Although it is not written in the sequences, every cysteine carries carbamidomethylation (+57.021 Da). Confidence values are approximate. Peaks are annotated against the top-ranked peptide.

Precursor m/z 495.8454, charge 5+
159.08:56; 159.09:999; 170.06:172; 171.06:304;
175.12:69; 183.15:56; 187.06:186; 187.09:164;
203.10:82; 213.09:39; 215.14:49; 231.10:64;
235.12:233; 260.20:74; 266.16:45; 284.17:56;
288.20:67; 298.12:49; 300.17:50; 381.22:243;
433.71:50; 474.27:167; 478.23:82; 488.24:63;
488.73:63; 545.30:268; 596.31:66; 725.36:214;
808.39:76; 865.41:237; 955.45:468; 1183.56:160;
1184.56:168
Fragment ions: 284.17 is y2 +HK | 381.22 is y3 +P | 596.31 is y5 +NT | 808.39 is y7 +PD | 865.41 is y8 +G | 231.10 is b2 +TE | 955.45 is b9 | 478.23 is b9(2+) | 1183.56 is b11 +VE | 266.16 is y2-H2O | 488.24 is y9-H2O(2+) | 488.73 is y9-NH3(2+) | 213.09 is b2-H2O | 203.10 is a2 | 235.12 is internal-PH | 300.17 is internal-LW | 159.09 is W immonium | 1184.56 is b11+i
Sequence: TEGRPLDADVELWQGPDNTPHK, probability 0.90
Theoretical neutral mass: 2474.1826 Da; Stretches of unproven order: T1-E2, G3-D9, V10-E11, L12-Q14, P16-D17, N18-T19, H21-K22

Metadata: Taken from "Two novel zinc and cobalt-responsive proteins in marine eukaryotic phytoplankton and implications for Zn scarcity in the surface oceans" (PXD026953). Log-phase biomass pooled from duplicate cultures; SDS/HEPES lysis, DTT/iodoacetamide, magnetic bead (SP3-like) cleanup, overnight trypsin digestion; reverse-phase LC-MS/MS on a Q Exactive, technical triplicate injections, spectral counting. Protease: trypsin. MS/MS acquired on Q Exactive.